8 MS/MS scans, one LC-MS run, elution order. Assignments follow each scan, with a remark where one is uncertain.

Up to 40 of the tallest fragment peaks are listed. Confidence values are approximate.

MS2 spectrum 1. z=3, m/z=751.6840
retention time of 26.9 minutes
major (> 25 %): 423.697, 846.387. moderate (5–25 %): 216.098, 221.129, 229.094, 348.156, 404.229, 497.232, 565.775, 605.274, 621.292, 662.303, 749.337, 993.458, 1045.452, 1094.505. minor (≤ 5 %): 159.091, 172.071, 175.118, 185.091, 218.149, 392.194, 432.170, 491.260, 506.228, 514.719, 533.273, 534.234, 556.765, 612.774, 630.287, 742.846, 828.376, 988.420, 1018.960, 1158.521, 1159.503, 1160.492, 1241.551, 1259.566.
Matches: {"TNTDGNKEQGITFPSGGMQNR via the M+1 peak": 0.99}
Modified residues: none; Explained intensity: 79%; Backbone bonds with an ion: 11 of 20; Protein: Fatty acid synthase (PSYICH_LOCUS15116, A0A9P0DBQ1); Species: Psylliodes chrysocephalus; Order taken from the database: T1-N2, T3-D4, G5-Q9, G17-N20
Peaks accounted for:
  846.387 y8
  423.697 y8++
  749.337 y7
  216.098 b2
  993.458 y9
  1094.505 y10
  662.303 y6
  497.232 y9++
  605.274 y5
  1045.452 b10
  621.292 b12-H2O++
  1241.551 b12-H2O
  630.287 b12++
  828.376 y8-H2O
  172.071 internal GN
  1158.521 b11
  1018.960 y19++
  514.719 b10-NH3++
  175.118 y1
  1259.566 b12
  988.420 b9
  432.170 b4
  185.091 internal PS

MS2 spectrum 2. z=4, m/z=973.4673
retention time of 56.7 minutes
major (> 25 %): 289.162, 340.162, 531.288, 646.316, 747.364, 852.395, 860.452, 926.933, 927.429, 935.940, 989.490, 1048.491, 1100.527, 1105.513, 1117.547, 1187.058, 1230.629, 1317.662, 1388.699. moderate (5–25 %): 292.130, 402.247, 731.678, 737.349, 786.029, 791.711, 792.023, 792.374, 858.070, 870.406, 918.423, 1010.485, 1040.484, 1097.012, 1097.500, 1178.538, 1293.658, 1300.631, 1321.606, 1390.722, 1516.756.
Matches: {"QLNLALHSGHSSSYSSSNPQNYQASLQELTDELNR via the M+2 peak": 0.90}
Modified residues: none; Explained intensity: 87%; Backbone bonds with an ion: 16 of 34; Protein: Uncharacterized protein (PSYICH_LOCUS3281, A0A9P0CEZ3); Species: Psylliodes chrysocephalus; Order taken from the database: Q1-N3, L4-N18, P19-Q20, N34-R35
Peaks accounted for:
  747.364 y6
  1117.547 y9
  989.490 y8
  935.940 b18++
  927.429 b18-NH3++
  860.452 y7
  1317.662 y11
  1388.699 y12
  646.316 y5
  926.933 b18-H2O++
  531.288 y4
  340.162 internal NPQ
  289.162 y2
  1105.513 b21++
  1230.629 y10
  1100.527 y9-NH3
  1187.058 b22++
  1048.491 b20++
  1097.012 b21-NH3++
  1516.756 y13
  791.711 b22+++
  402.247 y3
  1178.538 y32+++
  737.349 b21+++
  1321.606 b25-NH3++
  870.406 b17-NH3++
  858.070 b24+++
  292.130 internal YQ
  1300.631 y11-NH3
  1010.485 b28+++

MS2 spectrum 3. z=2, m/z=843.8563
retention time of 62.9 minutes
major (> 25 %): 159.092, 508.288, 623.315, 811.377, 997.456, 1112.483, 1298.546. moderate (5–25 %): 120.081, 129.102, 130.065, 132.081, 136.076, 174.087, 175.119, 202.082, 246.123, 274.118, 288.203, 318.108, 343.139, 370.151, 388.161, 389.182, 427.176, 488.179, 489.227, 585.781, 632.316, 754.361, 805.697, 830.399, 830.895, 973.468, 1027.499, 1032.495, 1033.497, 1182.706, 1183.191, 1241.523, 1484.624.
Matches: {"NSWGEDWGMN[Deamidated]GYLR via the M+1 peak": 0.45}
Peaks accounted for:
  159.092 imm. W
  508.288 y4
  811.377 y7
  1298.546 y11
  623.315 y5
  997.456 y8
  1112.483 y9
  175.119 y1
  388.161 b3
  202.082 b2
  370.151 b3-H2O
  174.087 a2
  754.361 y6
  488.179 internal WGED
  136.076 imm. Y
  1241.523 y10
  1484.624 y12
  274.118 internal SW
  246.123 internal SW-CO
  427.176 b4-H2O
  288.203 y2

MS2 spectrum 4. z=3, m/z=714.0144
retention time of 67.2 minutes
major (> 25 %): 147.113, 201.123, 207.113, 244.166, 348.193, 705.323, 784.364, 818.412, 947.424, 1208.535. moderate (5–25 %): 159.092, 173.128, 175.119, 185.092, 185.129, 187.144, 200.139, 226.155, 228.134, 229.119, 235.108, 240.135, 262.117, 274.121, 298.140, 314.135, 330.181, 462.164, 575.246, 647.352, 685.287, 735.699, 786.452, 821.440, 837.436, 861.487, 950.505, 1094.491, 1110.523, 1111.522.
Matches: {"AFEHAEVYFNILC[Carbamidomethyl]SVDPK via the M+1 peak": 0.99}
Modified residues: carbamidomethylation on C13; Explained intensity: 59%; Backbone bonds with an ion: 9 of 17; Protein: Polysaccharide biosynthesis domain-containing protein (PSYICH_LOCUS10423, A0A9P0GGT4); Species: Psylliodes chrysocephalus; Order taken from the database: A1-E6, C13-D16
Peaks accounted for:
  244.166 y2
  818.412 y7
  705.323 y6
  784.364 b7
  947.424 b8
  147.113 y1
  1208.535 b10
  201.123 internal EV-CO
  262.117 internal FN
  462.164 internal C[Carbamidomethyl]SVD
  1094.491 b9
  200.139 internal NI-CO
  685.287 b6
  228.134 internal NI
  226.155 y2-H2O
  229.119 internal EV
  274.121 internal LC[Carbamidomethyl]

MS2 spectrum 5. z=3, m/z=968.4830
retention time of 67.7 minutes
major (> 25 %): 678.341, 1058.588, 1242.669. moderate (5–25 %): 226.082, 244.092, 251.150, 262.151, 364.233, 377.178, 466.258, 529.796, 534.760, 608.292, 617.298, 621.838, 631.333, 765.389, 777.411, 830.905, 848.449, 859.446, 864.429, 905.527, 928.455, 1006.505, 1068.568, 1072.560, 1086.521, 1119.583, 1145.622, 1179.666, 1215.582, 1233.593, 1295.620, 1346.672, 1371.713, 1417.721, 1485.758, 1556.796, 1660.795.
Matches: {"DNPRPLIVYPNSGENYNVDLGWVNR via the M+2 peak": 0.60}
Peaks accounted for:
  859.446 y7
  905.527 b8
  631.333 y5
  1072.560 y9

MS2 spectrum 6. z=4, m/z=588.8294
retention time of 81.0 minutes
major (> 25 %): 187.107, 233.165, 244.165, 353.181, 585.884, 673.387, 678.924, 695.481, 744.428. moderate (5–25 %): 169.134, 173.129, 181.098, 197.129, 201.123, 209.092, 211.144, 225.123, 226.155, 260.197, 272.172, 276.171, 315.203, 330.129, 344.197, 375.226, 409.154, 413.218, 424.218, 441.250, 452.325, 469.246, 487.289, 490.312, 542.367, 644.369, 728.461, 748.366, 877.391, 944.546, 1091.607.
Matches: {"EPFIFNM[Oxidation]VWSLFKPLLKPK via the M+2 peak": 0.80, "EPFIFN[Deamidated]M[Oxidation]VWSLFKPLLKPK via the M+1 peak": 0.10}
The 1 Da shift has two readings: isotope or deamidation.
Protein: CRAL-TRIO domain-containing protein (PSYICH_LOCUS7455, A0A9P0GCG0); Species: Psylliodes chrysocephalus
Peaks accounted for for the first candidate:
  244.165 y2
  678.924 y11++
  585.884 y10++
  695.481 y6
  209.092 b2-H2O
  226.155 y2-H2O
  748.366 b6
  728.461 y12++
  542.367 y9++
  469.246 b4-H2O
  409.154 internal FNM[Oxidation]
  452.325 internal KPLL
  877.391 b7-H2O

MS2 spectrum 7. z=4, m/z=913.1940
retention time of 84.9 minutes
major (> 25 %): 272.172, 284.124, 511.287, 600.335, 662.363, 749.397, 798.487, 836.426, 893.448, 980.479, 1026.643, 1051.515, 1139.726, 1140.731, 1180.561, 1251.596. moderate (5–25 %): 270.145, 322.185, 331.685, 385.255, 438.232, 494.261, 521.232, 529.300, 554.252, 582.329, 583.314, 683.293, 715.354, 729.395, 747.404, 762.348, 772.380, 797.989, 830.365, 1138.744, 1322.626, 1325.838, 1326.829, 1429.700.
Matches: {"QITSVAFGGPNLDELYVTSAN[Deamidated]FAAEASGSSPGSVFR via the M+2 peak": 0.70, "QITSVAFGGPNLDELYVTSANFAAEASGSSPGSVFR via the M+3 peak": 0.15, "QITSVAFGGPN[Deamidated]LDELYVTSANFAAEASGSSPGSVFR via the M+2 peak": 0.05}
The 1 Da shift has two readings: isotope or deamidation.
Protein: Regucalcin (PSYICH_LOCUS8466, A0A9P0CXQ7); Species: Psylliodes chrysocephalus
Peaks accounted for for the first candidate:
  662.363 y6
  980.479 y10
  893.448 y9
  1051.515 y11
  749.397 y7
  836.426 y8
  1251.596 y13
  1180.561 y12
  600.335 b6
  511.287 b5-H2O
  1429.700 b14
  331.685 y6++
  1322.626 y14
  747.404 b7
  529.300 b5
  322.185 y2
  583.314 b6-NH3
  729.395 b7-H2O
  582.329 b6-H2O

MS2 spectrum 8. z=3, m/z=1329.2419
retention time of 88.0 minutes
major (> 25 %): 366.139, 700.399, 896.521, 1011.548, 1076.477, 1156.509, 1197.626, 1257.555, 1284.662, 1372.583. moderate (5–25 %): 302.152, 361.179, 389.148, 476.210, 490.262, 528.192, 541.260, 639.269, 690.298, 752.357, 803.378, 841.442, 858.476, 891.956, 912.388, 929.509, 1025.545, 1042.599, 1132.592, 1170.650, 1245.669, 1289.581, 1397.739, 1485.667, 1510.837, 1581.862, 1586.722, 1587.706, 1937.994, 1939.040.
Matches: {"MLGIC[Carbamidomethyl]DISADPGGSIEFMNEC[Carbamidomethyl]TTIDTPFC[Carbamidomethyl]LYDADR via the M+1 peak": 0.85, "MLGIC[Carbamidomethyl]DISADPGGSIEFMN[Deamidated]EC[Carbamidomethyl]TTIDTPFC[Carbamidomethyl]LYDADR": 0.05}
The 1 Da shift has two readings: isotope or deamidation.
Modified residues: carbamidomethylation on C5, carbamidomethylation on C21 and carbamidomethylation on C29; Explained intensity: 38%; Backbone bonds with an ion: 14 of 34; Protein: Saccharopine dehydrogenase (NAD(+), L-glutamate-forming) (PSYICH_LOCUS3870, A0A9P0CQT4); Species: Psylliodes chrysocephalus; Order taken from the database: M1-G3, I4-D6, S8-D10, P11-T22, P27-F28, A33-R35
Peaks accounted for for the first candidate:
  1156.509 y9
  1372.583 y11
  1076.477 b10
  1257.555 y10
  803.378 b7
  1485.667 y12
  476.210 y4
  639.269 y5
  690.298 b6
  912.388 y7
  361.179 y3
  1586.722 y13
  752.357 y6
  389.148 internal IC[Carbamidomethyl]D
  302.152 b3
  541.260 internal PGGSIE

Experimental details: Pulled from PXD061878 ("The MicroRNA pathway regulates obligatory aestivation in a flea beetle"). Sample from Psylliodes chrysocephalus. Conditions of this sample: material: whole body, adult females (pool of 4). Protein cleavage by trypsin. Tandem mass spectra were obtained on Q Exactive by means of HCD fragmentation.